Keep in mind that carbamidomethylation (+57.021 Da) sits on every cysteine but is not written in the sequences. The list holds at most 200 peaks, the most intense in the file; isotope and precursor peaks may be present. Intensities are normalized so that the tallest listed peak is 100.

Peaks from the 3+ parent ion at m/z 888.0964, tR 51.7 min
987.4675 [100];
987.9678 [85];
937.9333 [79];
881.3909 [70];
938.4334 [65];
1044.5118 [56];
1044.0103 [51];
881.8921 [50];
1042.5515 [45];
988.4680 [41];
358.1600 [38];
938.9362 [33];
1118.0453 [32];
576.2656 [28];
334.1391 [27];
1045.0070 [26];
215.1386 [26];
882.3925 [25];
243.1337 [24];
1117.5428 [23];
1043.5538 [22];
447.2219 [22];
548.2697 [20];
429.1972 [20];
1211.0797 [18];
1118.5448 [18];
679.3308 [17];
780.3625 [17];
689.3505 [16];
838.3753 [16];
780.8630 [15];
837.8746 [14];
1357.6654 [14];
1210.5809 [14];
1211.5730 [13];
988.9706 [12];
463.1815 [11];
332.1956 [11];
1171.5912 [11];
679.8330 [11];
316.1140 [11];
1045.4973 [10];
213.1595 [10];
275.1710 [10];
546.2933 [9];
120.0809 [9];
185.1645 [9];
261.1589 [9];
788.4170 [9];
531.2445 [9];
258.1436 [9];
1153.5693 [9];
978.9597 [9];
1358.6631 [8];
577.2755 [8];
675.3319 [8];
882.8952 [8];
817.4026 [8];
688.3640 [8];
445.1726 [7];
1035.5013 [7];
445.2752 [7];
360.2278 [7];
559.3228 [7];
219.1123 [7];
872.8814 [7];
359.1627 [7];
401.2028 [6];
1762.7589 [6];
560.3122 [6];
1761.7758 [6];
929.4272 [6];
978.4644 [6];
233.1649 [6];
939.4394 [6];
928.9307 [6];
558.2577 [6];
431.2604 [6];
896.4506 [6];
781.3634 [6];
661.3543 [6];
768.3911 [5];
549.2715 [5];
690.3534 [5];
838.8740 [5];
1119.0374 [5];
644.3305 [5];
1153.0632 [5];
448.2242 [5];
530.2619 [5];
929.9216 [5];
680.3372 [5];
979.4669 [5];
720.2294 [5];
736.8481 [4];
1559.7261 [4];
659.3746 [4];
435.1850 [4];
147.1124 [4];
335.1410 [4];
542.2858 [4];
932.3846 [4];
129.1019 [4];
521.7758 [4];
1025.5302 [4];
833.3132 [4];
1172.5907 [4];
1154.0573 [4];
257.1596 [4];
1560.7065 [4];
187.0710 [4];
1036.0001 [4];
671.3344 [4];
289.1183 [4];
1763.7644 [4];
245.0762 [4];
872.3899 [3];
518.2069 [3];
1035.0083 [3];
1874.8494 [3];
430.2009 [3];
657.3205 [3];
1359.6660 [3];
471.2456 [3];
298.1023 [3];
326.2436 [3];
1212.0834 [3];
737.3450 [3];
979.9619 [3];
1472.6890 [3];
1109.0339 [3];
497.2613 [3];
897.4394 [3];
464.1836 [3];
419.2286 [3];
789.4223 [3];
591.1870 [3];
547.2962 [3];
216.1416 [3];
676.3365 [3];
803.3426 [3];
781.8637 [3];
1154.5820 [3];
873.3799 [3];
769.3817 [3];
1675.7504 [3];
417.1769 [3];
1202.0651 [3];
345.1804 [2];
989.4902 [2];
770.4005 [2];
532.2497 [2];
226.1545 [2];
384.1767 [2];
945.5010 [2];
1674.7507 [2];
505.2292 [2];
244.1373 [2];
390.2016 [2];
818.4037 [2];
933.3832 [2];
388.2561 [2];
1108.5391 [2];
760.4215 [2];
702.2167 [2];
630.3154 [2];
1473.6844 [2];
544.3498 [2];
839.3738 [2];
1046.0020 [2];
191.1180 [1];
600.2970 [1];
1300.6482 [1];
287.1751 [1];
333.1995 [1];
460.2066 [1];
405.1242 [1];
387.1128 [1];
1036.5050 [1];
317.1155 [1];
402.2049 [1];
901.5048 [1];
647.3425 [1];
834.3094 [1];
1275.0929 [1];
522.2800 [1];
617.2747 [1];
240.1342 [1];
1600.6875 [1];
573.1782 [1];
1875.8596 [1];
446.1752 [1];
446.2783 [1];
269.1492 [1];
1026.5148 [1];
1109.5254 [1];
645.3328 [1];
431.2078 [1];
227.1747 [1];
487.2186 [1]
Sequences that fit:
1) LEDAFIVISDSDGEEPKEENGLQK - 0.99
Molecular formula: C114H180N28O45
Calculated monoisotopic mass: 2661.2657 Da
Intensity explained: 89%
Bonds covered: 23 of 23
Interpreted peaks: y18++ (987.4675), y18++ iso1 (987.9678), y17++ (937.9333), y16++ (881.3909), y17++ iso1 (938.4334), y19++ iso1 (1044.5118), y19++ (1044.0103), y16++ iso1 (881.8921), y9 (1042.5515), y18++ iso2 (988.4680), b3 (358.1600), y17++ iso2 (938.9362), y20++ iso1 (1118.0453), b5 (576.2656), int DAF (334.1391), y19++ iso2 (1045.0070), a2 (215.1386), y16++ iso2 (882.3925), b2 (243.1337), y20++ (1117.5428), y9 iso1 (1043.5538), int DAFI (447.2219), a5 (548.2697), b4 (429.1972), y22++ iso1 (1211.0797), y20++ iso2 (1118.5448), y12++ (679.3308), y14++ (780.3625), b6 (689.3505), y15++ iso1 (838.3753), y14++ iso1 (780.8630), y15++ (837.8746), y12 (1357.6654), y22++ (1210.5809), y22++ iso2 (1211.5730), y18++ iso3 (988.9706), int EDAF (463.1815), int AFI (332.1956), y10 (1171.5912), y12++ iso1 (679.8330), int EDA (316.1140), int IV (213.1595), y2 (275.1710), imm F (120.0809), int IV-CO (185.1645), int FI (261.1589), b7 (788.4170), y2-NH3 (258.1436), y21++ iso1 (1153.5693), b18-H2O++ (978.9597), y12 iso1 (1358.6631), y16++ iso3 (882.8952), y7 (817.4026), y6 (688.3640), y19-NH3++ (1035.5013), y4 (445.2752), int FIV (360.2278), y5 (559.3228), int AF (219.1123), y16-NH3++ (872.8814), b3 iso1 (359.1627), a4 (401.2028), y16 (1761.7758), y17-H2O++ iso1 (929.4272), y18-H2O++ (978.4644), int FI-CO (233.1649), y17++ iso3 (939.4394), y17-H2O++ (928.9307), b5-H2O (558.2577), y14++ iso2 (781.3634), a6 (661.3543), a5 iso1 (549.2715), b6 iso1 (690.3534), y15++ iso2 (838.8740), y20++ iso3 (1119.0374), y21++ (1153.0632), int DAFI iso1 (448.2242), y17-H2O++ iso2 (929.9216), y12++ iso2 (680.3372), b18-H2O++ iso1 (979.4669), y13++ (736.8481), y14 (1559.7261), y1 (147.1124), int DAF iso1 (335.1410), y1-H2O (129.1019), y9++ (521.7758), y9-NH3 (1025.5302), y10 iso1 (1172.5907), y2-H2O (257.1596), int DA (187.0710), y19-NH3++ iso1 (1036.0001), b6-H2O (671.3344), int ED (245.0762), y16-H2O++ (872.3899), y19-H2O++ (1035.0083), y17 (1874.8494), b4 iso1 (430.2009), y12 iso2 (1359.6660), int EDA-H2O (298.1023), int IVI (326.2436), y22++ iso3 (1212.0834), y13++ iso1 (737.3450), b18-H2O++ iso2 (979.9619), y13 (1472.6890), y20-H2O++ iso1 (1109.0339), int EDAF iso1 (464.1836), b7 iso1 (789.4223), a2 iso1 (216.1416), y14++ iso3 (781.8637), y16-NH3++ iso1 (873.3799), y15 iso1 (1675.7504), y22-NH3++ (1202.0651), b7-H2O (770.4005), int PK (226.1545), y8 (945.5010), y15 (1674.7507), b2 iso1 (244.1373), y7 iso1 (818.4037), y3 (388.2561), y20-H2O++ (1108.5391), a7 (760.4215), y13 iso1 (1473.6844), y15++ iso3 (839.3738), int AF-CO (191.1180), y11 (1300.6482), int AFI iso1 (333.1995), int SDSD (405.1242), y19-NH3++ iso2 (1036.5050), int EDA iso1 (317.1155), a4 iso1 (402.2049), b8 (901.5048), y23++ (1275.0929), y9++ iso1 (522.2800), y17 iso1 (1875.8596), y4 iso1 (446.2783), b4 iso2 (431.2078)

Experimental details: The sample originates from Homo sapiens. Digestion was done with trypsin. Dissociation method: HCD.